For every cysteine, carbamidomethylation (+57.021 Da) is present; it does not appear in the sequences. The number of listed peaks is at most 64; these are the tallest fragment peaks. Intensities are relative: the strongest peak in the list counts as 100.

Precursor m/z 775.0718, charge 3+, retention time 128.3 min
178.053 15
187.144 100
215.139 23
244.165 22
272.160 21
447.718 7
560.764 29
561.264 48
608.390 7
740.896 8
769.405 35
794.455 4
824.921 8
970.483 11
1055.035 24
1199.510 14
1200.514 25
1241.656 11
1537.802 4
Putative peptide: TIGLDSAQGPAAGNYIADHVKPK [90%]
Formula: C102H163N29O33; Mass error: -1.4 ppm; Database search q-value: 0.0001; Protein's organism: Pseudomonas putida
What each peak is:
178.053 15 unknown
187.144 100 a2
215.139 23 b2
244.165 22 y2
272.160 21 b3
447.718 7 unknown
560.764 29 unknown
561.264 48 unknown
608.390 7 y5
740.896 8 y14^2
769.405 35 y15^2
794.455 4 y7
824.921 8 y16-NH3^2
970.483 11 unknown
1055.035 24 y21^2
1199.510 14 unknown
1200.514 25 unknown
1241.656 11 y11
1537.802 4 y15

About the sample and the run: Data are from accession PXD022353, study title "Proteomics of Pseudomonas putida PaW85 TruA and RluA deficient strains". Species of origin: Pseudomonas putida KT2440. Experimental condition: strain: PaW85 (KT2440 isogenic); material: whole cells; genotype: rluA deletion; medium: M9 glucose + casamino acids; time: mid-log phase. Protease for the digest: trypsin. Analysis was carried out on LTQ Orbitrap XL.